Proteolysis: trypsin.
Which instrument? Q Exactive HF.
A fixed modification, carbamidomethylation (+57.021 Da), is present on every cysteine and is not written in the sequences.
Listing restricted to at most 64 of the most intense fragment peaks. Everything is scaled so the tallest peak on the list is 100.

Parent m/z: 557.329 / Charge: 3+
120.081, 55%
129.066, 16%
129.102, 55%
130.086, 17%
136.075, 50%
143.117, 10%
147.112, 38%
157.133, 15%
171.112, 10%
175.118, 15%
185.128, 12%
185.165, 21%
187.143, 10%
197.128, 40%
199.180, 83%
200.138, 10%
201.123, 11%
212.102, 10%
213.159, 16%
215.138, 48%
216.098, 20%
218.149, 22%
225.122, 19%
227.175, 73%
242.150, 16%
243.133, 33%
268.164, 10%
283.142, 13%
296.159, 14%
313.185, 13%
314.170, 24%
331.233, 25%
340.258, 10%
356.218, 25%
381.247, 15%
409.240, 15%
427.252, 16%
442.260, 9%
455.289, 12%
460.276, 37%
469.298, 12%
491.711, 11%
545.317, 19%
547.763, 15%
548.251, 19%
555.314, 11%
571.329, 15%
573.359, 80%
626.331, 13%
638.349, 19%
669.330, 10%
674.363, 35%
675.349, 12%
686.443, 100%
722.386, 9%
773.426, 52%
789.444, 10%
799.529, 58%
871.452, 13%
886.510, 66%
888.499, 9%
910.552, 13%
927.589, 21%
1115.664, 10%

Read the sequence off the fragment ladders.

The 3+ precursor at m/z 557.329 corresponds to a neutral mass of 1668.965 Da.

y-ion ladder, read starting at the C-terminus, from H2O plus a proton (19.018):
y1 147.112: +128.094 = K
y2 218.149: +71.037 = A
y3 331.233: +113.084 = L/I
y4 460.276: +129.043 = E
y5 573.359: +113.083 = L/I
y6 686.443: +113.084 = L/I
y7 799.529: +113.086 = L/I
y8 927.589: +128.060 = Q
y10 1115.664: +188.075 = a gap that may be G + M, or S + T (this step gives no order)
Taking the last y ion from MH+ leaves 554.31 = an unread stretch

In the b series, reading runs from the N-terminus and begins at a proton (1.007):
b2 243.133: +242.126 = a gap that may be E + L/I, or K + N (this step gives no order)
b3 314.170: +71.037 = A
b4 427.252: +113.082 = L/I
b5 555.314: +128.062 = Q
b(n) 871.452: +316.138 = a gap that may be C(+57.02) + R (this step gives no order)

Together the steps give {242.126}ALQ{188.075}QLLLELAK, with each open stretch written as its mass. Mass does not tell L from I, so L stands for either.

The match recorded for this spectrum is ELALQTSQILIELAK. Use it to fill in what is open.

EL weighs 242.127, for the gap of 242.126.
TS weighs 188.080, for the gap of 188.075.
Peptide mass: 1668.966 Da (calculated).

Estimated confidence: 0.99
Fragment ions: 686.443 -> y6, 199.180 -> internal IL-CO, 573.359 -> y5, 227.175 -> internal IL, 799.529 -> y7, 129.102 -> y1-H2O, 215.138 -> a2, 147.112 -> y1, 460.276 -> y4, 243.133 -> b2, 331.233 -> y3, 356.218 -> internal LIE, 314.170 -> b3, 218.149 -> y2, 927.589 -> y8, 216.098 -> internal SQ, 225.122 -> b2-H2O, 638.349 -> b6-H2O, 130.086 -> y1-NH3, 427.252 -> b4, 242.150 -> internal LQ, 409.240 -> b4-H2O, 157.133 -> internal LA-CO, 296.159 -> b3-H2O, 313.185 -> internal ALQ, 871.452 -> b8, 910.552 -> y8-NH3, 455.289 -> y8-H2O++, 185.128 -> internal LA, 469.298 -> internal ILIE, 555.314 -> b5, 201.123 -> y2-NH3, 340.258 -> internal ILI, 200.138 -> y2-H2O, 1115.664 -> y10, 442.260 -> y4-H2O